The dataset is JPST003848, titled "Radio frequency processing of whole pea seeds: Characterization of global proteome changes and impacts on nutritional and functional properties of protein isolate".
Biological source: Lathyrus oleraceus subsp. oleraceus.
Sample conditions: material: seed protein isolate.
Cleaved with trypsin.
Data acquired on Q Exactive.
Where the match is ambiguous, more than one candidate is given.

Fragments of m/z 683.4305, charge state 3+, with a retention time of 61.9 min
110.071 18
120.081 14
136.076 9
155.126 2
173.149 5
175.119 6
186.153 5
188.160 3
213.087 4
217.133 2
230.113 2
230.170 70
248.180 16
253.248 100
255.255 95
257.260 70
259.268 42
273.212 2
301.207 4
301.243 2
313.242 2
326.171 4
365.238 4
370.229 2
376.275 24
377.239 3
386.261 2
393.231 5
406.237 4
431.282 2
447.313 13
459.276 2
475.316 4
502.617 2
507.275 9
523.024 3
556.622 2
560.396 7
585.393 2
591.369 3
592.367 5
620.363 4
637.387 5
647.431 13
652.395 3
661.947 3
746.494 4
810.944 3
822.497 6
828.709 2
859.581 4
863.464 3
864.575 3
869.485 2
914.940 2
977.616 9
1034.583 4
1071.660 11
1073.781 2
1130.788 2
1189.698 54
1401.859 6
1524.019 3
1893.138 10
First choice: (+229.16)-YNIK(+229.16)PDLVSLAK(+229.16)
Posterior probability: 99%
Lower-ranked matches: none close
Molecular formula: C87[13C]12H165N18[15N]3O24
Monoisotopic mass: 2047.2650 Da
Share of listed intensity explained: 35%
Backbone bonds with an ion: 10 of 11
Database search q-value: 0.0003
Protein match: Gamma aminobutyrate transaminase 1 (KIW84_074104, A0A9D4VT89)
Protein's organism: Pisum sativum
Observed mass: 2047.270 Da
Residues the ladder does not order: P5-D6
Peak identities: 376.275 = y1, 447.313 = y2, 560.396 = y3, 647.431 = y4, 746.494 = y5, 859.581 = y6, 1071.660 = y8, 393.231 = b1, 507.275 = b2, 620.363 = b3, 977.616 = b4, 1189.698 = b6, 1401.859 = b8, 365.238 = a1, 592.367 = a3, 326.171 = int. PDL, 585.393 = int. NIK(+229.16), 136.076 = immonium Y, 230.170 = whole tag